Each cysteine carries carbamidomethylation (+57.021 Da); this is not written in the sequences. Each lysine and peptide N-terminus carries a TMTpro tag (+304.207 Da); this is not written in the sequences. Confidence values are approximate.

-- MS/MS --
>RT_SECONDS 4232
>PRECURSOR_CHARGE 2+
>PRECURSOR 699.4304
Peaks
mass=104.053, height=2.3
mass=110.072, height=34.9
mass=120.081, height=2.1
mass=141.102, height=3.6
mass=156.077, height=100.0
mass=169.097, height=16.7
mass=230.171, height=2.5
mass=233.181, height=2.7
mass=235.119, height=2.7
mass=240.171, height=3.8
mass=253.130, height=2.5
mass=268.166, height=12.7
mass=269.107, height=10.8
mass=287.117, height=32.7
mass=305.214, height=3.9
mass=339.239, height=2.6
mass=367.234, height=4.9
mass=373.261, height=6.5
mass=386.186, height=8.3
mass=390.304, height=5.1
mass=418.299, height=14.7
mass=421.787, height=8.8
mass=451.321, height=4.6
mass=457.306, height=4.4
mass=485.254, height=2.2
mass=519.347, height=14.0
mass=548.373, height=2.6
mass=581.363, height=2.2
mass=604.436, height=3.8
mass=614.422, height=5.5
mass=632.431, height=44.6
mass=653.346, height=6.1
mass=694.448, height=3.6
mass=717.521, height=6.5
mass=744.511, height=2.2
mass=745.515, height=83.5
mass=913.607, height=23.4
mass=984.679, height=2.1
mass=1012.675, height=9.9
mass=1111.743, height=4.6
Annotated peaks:
mz,ion
156.077,y1+
745.515,b4+
632.431,b3+
110.072,imm H
287.117,y2+
913.607,b6+
169.097,int(PA)
418.299,b1+
519.347,b2+
268.166,int(PAV)
269.107,y2-H2O+
1012.675,b7+
386.186,y3+
717.521,a4+
653.346,y6+
614.422,b3-H2O+
390.304,a1+
367.234,int(PAVV)
1111.743,b8+
305.214,whole tag
604.436,a3+
141.102,int(PA-CO)
104.053,imm M
485.254,y4+
984.679,a7+
Proposed peptides:
- LTLLPAVVMH | 0.99
Chemical formula: C59[13C]7H113N13[15N]2O15S | Monoisotopic mass: 1396.8437 Da | Mass error: +1.8 ppm | Matched intensity: 89% | Cleavages seen: 8 of 9 | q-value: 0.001 | Protein match: Protein IWS1 homolog (IWS1, Q96ST2) | Position in protein: 588-597 | Taxon: Homo sapiens | Cleavage: one end was not made by the enzyme | Order taken from the database: P5-A6

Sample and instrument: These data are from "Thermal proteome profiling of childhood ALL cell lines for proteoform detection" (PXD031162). Source organism: Homo sapiens. Digestion enzyme: trypsin. The spectra come from Q Exactive HF, and fragmentation was by HCD.